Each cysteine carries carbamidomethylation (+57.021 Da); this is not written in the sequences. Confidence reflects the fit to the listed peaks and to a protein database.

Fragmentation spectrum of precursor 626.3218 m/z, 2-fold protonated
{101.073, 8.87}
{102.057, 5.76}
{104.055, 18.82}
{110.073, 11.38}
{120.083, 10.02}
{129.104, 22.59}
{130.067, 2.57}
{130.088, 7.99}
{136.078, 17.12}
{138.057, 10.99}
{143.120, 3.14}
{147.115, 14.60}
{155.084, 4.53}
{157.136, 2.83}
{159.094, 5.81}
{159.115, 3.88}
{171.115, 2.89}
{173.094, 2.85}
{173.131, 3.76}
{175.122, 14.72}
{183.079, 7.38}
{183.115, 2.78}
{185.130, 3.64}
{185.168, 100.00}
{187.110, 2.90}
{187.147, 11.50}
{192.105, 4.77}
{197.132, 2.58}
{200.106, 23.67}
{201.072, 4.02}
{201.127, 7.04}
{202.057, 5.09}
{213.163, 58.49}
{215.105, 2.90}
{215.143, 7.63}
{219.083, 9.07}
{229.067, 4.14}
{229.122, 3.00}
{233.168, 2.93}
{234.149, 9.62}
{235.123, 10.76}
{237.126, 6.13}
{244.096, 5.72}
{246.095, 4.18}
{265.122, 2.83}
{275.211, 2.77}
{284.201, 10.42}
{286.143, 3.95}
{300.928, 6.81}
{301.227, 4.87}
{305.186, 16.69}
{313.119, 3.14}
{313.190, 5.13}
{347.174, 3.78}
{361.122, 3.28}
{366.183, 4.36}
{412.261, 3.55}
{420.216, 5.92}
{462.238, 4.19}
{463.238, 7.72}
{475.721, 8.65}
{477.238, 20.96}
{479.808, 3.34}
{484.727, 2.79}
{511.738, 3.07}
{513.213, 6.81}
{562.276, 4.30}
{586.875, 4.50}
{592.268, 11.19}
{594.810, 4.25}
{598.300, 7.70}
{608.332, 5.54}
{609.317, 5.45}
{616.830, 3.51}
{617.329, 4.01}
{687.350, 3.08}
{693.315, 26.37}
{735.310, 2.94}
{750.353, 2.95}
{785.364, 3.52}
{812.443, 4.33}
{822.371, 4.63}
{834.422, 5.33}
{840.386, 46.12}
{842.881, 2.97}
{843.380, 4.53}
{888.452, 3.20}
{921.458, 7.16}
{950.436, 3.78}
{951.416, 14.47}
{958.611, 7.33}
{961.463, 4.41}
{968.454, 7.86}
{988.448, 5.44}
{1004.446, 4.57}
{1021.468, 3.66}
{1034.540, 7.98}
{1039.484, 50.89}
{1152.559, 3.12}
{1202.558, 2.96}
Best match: VIAQFTDGN[+0.9840]ASK
Conf.: confident, 99%
PTMs: deamidation on N9; Molecular formula: C54H86N14O20; Matched intensity: 58%; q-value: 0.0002; Protein match: Heme-degrading monooxygenase IsdG (BTBSAS_40094, A0A1D2LU95); Position in protein: 18-29; Protein's organism: Brochothrix thermosphacta; Precursor neutral mass: 1250.629 Da
Explained peaks:
* 185.17 = a2
* 213.16 = b2
* 1039.48 = y10
* 840.39 = y8
* 693.32 = y7
* 200.11 = internal AQ
* 129.10 = y1-H2O
* 477.24 = y5
* 305.19 = y3
* 147.12 = y1
* 951.42 = y9-NH3
* 592.27 = y6
* 284.20 = b3
* 120.08 = imm. F
* 234.15 = y2
* 101.07 = imm. Q
* 475.72 = y9-H2O^2
* 130.09 = y1-NH3
* 968.45 = y9
* 420.22 = y4
* 244.10 = internal GN[+0.9840]A
* 313.19 = internal IAQ
* 822.37 = y8-H2O
* 347.17 = internal AQF
* 950.44 = y9-H2O
* 1021.47 = y10-H2O
* 185.13 = internal IA
* 412.26 = b4
* 511.74 = y10-NH3^2
* 157.14 = internal IA-CO
* 484.73 = y9^2

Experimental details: Conditions of this sample: material: bacterial cells; medium: meat simulation medium; time: exponential growth phase. Enzymatic digestion was performed using trypsin. Run on Q Exactive HF-X, fragmented with HCD.